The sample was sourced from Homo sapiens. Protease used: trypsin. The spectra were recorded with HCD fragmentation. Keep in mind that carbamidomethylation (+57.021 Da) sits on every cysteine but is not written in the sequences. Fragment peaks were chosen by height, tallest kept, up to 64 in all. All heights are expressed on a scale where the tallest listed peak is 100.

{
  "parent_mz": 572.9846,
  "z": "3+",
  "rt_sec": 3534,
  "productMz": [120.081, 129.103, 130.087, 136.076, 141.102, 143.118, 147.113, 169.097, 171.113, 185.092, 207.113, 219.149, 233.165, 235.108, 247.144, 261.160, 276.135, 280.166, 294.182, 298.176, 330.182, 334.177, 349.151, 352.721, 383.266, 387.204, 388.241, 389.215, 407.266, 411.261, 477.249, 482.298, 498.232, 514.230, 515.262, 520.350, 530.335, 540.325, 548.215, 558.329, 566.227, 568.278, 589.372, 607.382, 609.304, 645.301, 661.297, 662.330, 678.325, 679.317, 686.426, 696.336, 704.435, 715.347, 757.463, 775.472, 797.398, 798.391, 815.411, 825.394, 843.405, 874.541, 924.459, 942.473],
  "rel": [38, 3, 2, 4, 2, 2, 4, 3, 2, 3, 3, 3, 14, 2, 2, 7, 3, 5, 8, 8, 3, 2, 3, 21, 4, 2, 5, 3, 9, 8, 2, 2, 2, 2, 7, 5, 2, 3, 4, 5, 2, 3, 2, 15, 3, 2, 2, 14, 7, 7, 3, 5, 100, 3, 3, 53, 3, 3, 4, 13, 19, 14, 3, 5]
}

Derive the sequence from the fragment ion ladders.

Given a precursor m/z of 572.9846 and a charge of 3+, the neutral mass equals 1715.932 Da.

From the C-terminus, the y series, with water plus one proton (19.018) as its origin:
y1 147.113: +128.095 = K
y2 294.182: +147.069 = F
y3 407.266: +113.084 = L/I
y4 520.350: +113.084 = L/I
y5 607.382: +87.032 = S
y6 704.435: +97.053 = P
y7 775.472: +71.037 = A
y8 874.541: +99.069 = V
Step from the last y ion to MH+: 842.40 = a stretch that the mass alone does not identify

Series: b; read from: N-terminus; start: a proton (1.007):
b2 261.160: +260.153 = possibly F + L/I
b3 389.215: +128.055 = Q
b5 609.304: +220.089 = possibly G + Y
b6 696.336: +87.032 = S
b7 843.405: +147.069 = F
b8 942.473: +99.068 = V

Together the steps give {260.153}Q{220.089}SFVAPSLLFK, with each open stretch written as its mass. L = Leu or Ile.

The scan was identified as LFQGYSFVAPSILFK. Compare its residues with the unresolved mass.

260.153 = LF (calculated 260.152)
220.089 = GY (calculated 220.085)
The whole peptide comes to 1715.929 Da, against 1715.932 measured.

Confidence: 0.99
Assignments: 704.44 is y(6), 775.47 is y(7), 120.08 is immonium F, 352.72 is y(6)²⁺, 843.41 is b(7), 607.38 is y(5), 233.17 is a(2), 874.54 is y(8), 825.39 is b(7)-H2O, 407.27 is y(3), 294.18 is y(2), 411.26 is int. PSIL, 298.18 is int. PSI, 261.16 is b(2), 678.33 is b(6)-H2O, 280.17 is int. PSI-H2O, 696.34 is b(6), 520.35 is y(4), 942.47 is b(8), 558.33 is int. PSILF, 388.24 is y(7)²⁺, 147.11 is y(1), 136.08 is immonium Y, 815.41 is a(7), 207.11 is int. SF-CO, 609.30 is b(5), 185.09 is int. PS, 129.10 is y(1)-H2O, 924.46 is b(8)-H2O, 276.14 is int. FQ, 349.15 is int. QGY, 686.43 is y(6)-H2O, 219.15 is int. FV-CO, 389.22 is b(3), 169.10 is int. AP, 757.46 is y(7)-H2O, 130.09 is y(1)-NH3, 334.18 is int. SFV, 143.12 is int. VA-CO, 171.11 is int. VA, 235.11 is int. SF, 141.10 is int. AP-CO, 589.37 is y(5)-H2O, 247.14 is int. FV